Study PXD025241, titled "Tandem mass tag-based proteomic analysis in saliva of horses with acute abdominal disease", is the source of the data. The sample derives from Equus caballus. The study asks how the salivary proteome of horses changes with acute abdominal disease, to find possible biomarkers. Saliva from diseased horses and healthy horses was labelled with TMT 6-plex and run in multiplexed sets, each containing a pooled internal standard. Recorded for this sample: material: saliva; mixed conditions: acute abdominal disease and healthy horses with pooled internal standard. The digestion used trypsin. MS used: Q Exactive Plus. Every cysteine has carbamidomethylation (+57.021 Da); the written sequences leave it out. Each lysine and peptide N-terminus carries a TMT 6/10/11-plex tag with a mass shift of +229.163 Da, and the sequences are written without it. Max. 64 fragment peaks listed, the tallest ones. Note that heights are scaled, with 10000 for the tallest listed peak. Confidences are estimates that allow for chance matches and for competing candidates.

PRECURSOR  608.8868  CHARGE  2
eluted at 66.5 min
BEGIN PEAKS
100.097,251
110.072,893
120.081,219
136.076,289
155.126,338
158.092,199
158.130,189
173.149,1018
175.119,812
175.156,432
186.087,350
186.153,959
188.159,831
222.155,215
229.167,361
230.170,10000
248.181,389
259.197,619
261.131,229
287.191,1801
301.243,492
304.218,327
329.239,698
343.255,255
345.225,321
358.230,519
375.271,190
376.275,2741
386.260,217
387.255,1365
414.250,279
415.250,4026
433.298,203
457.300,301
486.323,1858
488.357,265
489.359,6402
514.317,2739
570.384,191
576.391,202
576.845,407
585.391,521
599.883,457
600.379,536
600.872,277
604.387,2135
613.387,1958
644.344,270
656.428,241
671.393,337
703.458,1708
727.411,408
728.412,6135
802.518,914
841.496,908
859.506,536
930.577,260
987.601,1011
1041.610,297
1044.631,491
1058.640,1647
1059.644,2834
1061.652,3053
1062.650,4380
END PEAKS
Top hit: GQVVDLK
Confidence in the match: very strong
Next best: none in contention
Modifications: only the fixed ones; Molecular formula: C49[13C]8H99N11[15N]2O15; Mass error: -0.2 ppm; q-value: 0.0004
Matched peaks: y1 376.28, y2 489.36, y3 604.39, y4 703.46, y5 802.52, y6 930.58, b1 287.19, b2 415.25, b3 514.32, b4 613.39, b5 728.41, b6 841.50, a1 259.20, a2 387.26, a3 486.32, a4 585.39, precursor-18^2 599.88, tag ion 230.17, precursor-18^2 iso1 600.38